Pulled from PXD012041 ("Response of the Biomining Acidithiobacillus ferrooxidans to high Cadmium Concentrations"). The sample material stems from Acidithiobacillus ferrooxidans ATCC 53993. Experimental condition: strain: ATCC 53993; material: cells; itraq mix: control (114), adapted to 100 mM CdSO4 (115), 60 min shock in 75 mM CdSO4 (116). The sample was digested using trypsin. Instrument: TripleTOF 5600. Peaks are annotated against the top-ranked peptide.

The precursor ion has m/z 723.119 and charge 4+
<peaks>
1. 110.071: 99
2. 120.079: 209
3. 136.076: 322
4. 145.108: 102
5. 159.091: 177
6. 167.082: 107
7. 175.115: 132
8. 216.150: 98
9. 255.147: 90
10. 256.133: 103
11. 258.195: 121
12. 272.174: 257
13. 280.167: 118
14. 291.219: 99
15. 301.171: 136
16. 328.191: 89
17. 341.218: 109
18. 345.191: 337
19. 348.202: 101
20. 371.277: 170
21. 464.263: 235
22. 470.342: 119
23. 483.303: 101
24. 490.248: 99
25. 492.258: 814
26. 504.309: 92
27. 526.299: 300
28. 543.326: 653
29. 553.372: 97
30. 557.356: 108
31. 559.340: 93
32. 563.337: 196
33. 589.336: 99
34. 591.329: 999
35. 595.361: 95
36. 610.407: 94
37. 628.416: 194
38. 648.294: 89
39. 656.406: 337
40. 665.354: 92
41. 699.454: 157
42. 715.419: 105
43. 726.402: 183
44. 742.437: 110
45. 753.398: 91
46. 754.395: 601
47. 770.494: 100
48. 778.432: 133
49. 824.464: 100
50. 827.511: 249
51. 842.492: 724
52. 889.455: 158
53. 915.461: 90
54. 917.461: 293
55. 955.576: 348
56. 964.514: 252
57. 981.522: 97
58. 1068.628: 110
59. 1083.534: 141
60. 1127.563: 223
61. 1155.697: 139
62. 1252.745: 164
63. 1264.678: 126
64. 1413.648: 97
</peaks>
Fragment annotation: {"272.174": "y2 +PR", "665.354": "y5 +QQH", "778.432": "y6 +L", "964.514": "y7 +W", "1127.563": "y8 +Y", "1413.648": "y10 +C(+45.99)H", "258.195": "b1 +(+144.10)-L", "371.277": "b2 +L", "470.342": "b3 +V", "628.416": "b5 +TG", "699.454": "b6 +A", "770.494": "b7 +A", "827.511": "b8 +G", "255.147": "y2-NH3", "610.407": "b5-H2O", "110.071": "Imm-H", "120.079": "Imm-F", "136.076": "Imm-Y", "159.091": "Imm-W"}
Possible identities:
1. (+144.10)-LLVTGAAGFIGANFC(+45.99)HYWLQQHPR	99%
Modifications: an iTRAQ 4-plex tag on the N-terminus and methylthio (MMTS) blocking on C15
Chemical formula: C131[13C]3H197N36[15N]O31S2
Calculated monoisotopic mass: 2888.4489 Da
From protein: dTDP-glucose 4,6-dehydratase (rfbB, A0A2W1KL37)
Position in protein: 13-36
Neutral mass: 2888.447 Da
Stretches of unproven order: T4-G5, F9-F14, C15-H16, Q20-H22, P23-R24
Likely co-fragmented peptide: (+144.10)-AEFVYYPSLIWIPTGLR, charge 3, m/z 723.74; its peaks: b2 345.191, b3 492.258, y5 543.326, b4 591.329, y6 656.406, b5 754.395, y7 842.492, b6 917.461, y8 955.576, y10 1155.697, y11 1252.745